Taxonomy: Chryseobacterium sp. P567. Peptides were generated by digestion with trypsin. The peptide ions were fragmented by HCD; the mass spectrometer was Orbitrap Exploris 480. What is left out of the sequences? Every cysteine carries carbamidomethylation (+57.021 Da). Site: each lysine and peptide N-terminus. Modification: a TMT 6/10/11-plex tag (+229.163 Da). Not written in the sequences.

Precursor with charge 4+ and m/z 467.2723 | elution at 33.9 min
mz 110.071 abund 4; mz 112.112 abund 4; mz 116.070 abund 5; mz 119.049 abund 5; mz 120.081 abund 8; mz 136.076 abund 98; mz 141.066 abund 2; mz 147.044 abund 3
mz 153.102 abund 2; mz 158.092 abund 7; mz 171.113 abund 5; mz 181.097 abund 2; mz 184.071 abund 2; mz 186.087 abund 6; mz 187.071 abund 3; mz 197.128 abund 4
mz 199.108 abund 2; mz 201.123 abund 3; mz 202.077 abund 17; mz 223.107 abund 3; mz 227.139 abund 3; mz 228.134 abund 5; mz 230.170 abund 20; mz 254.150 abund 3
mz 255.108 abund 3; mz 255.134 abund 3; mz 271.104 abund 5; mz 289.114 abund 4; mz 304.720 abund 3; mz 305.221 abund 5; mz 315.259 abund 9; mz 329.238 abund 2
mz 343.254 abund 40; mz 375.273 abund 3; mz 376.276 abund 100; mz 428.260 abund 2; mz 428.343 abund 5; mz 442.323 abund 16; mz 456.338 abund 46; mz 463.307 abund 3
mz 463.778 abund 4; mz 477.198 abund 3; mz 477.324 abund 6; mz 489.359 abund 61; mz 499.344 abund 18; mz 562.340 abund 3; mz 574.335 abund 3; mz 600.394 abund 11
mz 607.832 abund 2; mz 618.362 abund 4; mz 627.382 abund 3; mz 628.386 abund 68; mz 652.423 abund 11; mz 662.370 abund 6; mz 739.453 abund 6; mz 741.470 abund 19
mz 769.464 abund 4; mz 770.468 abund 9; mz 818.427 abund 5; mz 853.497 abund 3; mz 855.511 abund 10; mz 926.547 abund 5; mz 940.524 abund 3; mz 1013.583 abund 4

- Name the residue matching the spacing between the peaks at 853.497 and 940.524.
  With a residue mass of 87.032, serine (S) matches the gap of 87.027.

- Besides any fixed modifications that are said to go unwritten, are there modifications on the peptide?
  None to report.

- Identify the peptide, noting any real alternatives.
  LVGEINASNSYIK
Match confidence: very strong, 99%
Other contenders: n/a

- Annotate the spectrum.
  immonium Y at 136.076, int(NA-CO) at 158.092, int(NA) at 186.087, int(GE) at 187.071, int(IN) at 228.134, intact tag at 230.170, int(SNS-H2O) at 271.104, int(SNS) at 289.114, a1 at 315.259, b1 at 343.254, y1 at 376.276, b2 at 442.323, y2 at 489.359, b3 at 499.344, a4 at 600.394, b4 at 628.386, y3 at 652.423, y4 at 739.453, b5 at 741.470, y5 at 853.497, b6 at 855.511, b7 at 926.547, y6 at 940.524, b8 at 1013.583

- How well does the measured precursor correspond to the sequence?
  The error is -3.4 ppm, given a calculated m/z of 467.2739.

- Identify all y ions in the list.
  y1, y2, y3, y4, y5 and y6.